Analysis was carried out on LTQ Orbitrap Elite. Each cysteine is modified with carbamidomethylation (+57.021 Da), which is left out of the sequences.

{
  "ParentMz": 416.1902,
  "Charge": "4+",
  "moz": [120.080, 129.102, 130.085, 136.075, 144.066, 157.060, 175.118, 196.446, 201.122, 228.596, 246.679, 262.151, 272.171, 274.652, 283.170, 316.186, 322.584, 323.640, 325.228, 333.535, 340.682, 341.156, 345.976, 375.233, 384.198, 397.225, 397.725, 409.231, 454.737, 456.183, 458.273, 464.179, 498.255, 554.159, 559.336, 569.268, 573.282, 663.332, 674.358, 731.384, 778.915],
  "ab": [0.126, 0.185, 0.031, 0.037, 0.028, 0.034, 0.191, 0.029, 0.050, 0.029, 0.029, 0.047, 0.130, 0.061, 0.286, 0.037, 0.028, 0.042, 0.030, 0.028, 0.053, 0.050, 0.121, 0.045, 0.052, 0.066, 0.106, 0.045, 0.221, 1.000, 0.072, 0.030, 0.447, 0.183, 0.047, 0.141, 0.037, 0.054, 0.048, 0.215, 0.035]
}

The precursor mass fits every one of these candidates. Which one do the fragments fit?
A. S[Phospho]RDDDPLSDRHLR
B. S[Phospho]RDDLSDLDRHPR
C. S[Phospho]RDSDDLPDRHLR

B fits best. b and y ions that find a matching peak: 2 for A, 9 for B and 2 for C.

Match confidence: almost certain, 99%
Annotation:
m/z 456.18: b4-H3PO4
m/z 498.26: y8++
m/z 283.17: y4++
m/z 454.74: y7++
m/z 175.12: y1
m/z 554.16: b4
m/z 569.27: b5-H3PO4
m/z 272.17: y2
m/z 397.23: y6++
m/z 663.33: y5-NH3
m/z 340.68: y5++
m/z 201.12: LS internal
m/z 341.16: b3-H3PO4
m/z 409.23: y3
m/z 228.60: b4-H3PO4++